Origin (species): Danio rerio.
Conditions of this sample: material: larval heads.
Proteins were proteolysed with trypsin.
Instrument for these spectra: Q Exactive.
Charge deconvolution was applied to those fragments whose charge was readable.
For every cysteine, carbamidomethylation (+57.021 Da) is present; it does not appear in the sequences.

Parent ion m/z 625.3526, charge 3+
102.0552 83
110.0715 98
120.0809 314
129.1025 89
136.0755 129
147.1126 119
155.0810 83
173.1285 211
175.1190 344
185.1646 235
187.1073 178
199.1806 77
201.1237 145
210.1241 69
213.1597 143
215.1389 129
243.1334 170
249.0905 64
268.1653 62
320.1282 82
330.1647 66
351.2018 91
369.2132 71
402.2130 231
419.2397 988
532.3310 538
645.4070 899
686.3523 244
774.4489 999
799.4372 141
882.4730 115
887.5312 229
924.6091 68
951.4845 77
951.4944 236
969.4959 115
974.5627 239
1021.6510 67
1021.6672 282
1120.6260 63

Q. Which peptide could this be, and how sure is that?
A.
#1 VLTM[Oxidation]APGLTSLEIIPFR	almost certain

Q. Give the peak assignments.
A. immonium E 102.06 | immonium F 120.08 | PG internal 155.08 | SL-CO internal 173.13 | y1 175.12 | a2 185.16 | SL internal 201.12 | y3++ 210.12 | b2 213.16 | LT internal 215.14 | LE internal 243.13 | TM[Oxidation] internal 249.09 | PGL internal 268.17 | TM[Oxidation]A internal 320.13 | SLE internal 330.16 | PGLT internal 369.21 | y3-NH3 402.21 | y3 419.24 | y5 645.41 | b7 686.35 | y6 774.45 | b8 799.44 | b9-H2O 882.47 | y7 887.53 | y8 974.56

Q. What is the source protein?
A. Bifunctional 3'-phosphoadenosine 5'-phosphosulfate synthase 2b isoform X1 (papss2b, A0AC58GWC4), residues 534 to 550.

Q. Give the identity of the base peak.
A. At m/z 774.4489 the ion is y6, which denotes the last 6 residues (EIIPFR), charge 1+.

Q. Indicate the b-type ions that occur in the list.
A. b2, b7 and b8.

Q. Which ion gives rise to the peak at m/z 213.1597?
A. It is b2 at m/z 213.1597: the first 2 residues (VL), charge 1+.